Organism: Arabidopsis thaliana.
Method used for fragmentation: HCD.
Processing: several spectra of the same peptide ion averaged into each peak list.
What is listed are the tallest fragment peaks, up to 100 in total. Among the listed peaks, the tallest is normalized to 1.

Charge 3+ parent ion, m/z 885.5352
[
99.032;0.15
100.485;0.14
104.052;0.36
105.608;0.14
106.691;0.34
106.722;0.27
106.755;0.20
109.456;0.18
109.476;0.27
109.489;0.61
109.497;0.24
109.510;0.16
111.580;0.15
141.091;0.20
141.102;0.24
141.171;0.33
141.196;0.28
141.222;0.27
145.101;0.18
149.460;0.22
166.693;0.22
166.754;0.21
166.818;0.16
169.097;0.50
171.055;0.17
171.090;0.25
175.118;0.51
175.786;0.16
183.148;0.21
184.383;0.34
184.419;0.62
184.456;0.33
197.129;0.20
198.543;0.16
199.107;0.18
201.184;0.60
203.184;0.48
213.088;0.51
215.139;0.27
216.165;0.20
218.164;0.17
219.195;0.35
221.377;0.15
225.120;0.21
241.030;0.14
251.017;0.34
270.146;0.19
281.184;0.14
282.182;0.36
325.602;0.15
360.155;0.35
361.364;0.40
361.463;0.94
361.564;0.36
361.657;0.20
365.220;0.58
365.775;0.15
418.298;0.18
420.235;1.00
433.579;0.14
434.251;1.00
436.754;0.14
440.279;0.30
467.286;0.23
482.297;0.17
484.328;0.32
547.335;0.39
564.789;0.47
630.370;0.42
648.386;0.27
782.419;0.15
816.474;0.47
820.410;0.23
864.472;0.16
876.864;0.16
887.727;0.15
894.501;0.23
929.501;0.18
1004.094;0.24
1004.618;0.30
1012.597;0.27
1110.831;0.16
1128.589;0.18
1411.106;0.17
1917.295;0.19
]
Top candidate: [iTRAQ8plex]-ELTPAITVLQLFLSSPRPVLR [highly likely, 90%]
Chemical formula: C116[13C]7H208N31[15N]O32
Backbone bonds with an ion: 6 of 20
Protein: Coatomer subunit gamma (At4g34450, Q0WW26)
Organism: Arabidopsis thaliana
Labelled peaks: 175.118: y1, 434.251: b1, 467.286: y4-NH3, 484.328: y4, 547.335: b2, 630.370: b3-H2O, 648.386: b3, 816.474: b5, 894.501: y8-NH3, 1004.094: y18²⁺, 1012.597: b7-H2O